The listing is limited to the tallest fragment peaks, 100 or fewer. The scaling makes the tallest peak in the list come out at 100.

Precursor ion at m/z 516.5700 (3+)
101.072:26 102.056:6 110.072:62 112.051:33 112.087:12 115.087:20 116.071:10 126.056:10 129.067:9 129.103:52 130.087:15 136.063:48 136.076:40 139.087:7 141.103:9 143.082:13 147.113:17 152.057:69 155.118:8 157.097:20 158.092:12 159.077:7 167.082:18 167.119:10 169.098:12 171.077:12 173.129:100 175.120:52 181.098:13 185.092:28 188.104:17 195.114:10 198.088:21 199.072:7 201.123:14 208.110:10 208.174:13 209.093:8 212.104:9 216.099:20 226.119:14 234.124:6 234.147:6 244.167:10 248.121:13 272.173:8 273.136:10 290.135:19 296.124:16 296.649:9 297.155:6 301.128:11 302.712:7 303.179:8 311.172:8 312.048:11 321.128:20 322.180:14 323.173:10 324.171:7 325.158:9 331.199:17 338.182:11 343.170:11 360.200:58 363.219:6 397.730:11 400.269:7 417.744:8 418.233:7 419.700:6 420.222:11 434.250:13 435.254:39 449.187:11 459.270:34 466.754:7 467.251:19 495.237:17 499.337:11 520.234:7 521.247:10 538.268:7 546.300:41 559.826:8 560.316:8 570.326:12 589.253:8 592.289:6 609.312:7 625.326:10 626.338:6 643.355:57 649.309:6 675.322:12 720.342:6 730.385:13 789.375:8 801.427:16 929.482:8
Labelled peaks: y1 +R at 175.120, y3 +GA at 303.179, y4 +G at 360.200, y5 +V at 459.270, y6 +S at 546.300, y7 +P at 643.355, y7++ at 322.180, y8 +S at 730.385, y9 +A at 801.427, y10 +Q at 929.482, b2 +TV at 201.123, y1-NH3 at 158.092, y4-NH3 at 343.170, b5-H3PO4 at 521.247, b6-H3PO4 at 649.309, b6-H3PO4++ at 325.158, b7-H3PO4 at 720.342, a2 at 173.129, imm Q at 101.072, imm H at 110.072, imm R-NH3 at 112.087
Best match: TVS[Phospho]NHQASPSVGGAR (fairly confident, 95%)
Modified residues: phosphorylation on S3 | Chemical formula: C59H99N22O25P | Calculated mass: 1546.6889 Da | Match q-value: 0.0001 | Protein: Oxysterol binding protein 1 (NCU00579, V5IQK7) | Position in protein: 74-88 | Taxon: Neurospora crassa | Neutral mass: 1546.688 Da | Order taken from the database: T1-V2, S3-H5, G13-A14

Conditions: Sampled organism(s): Neurospora crassa. Experimental condition: strain: FGSC 2489; genotype: wild type; medium: Vogel's salts, pre-grown on 2% sucrose; treatment: D-glucose; dose: 2 mM; time: 2 minute; extract: IMAC phosphopeptide enrichment. Protease: trypsin. Instrument = Q Exactive.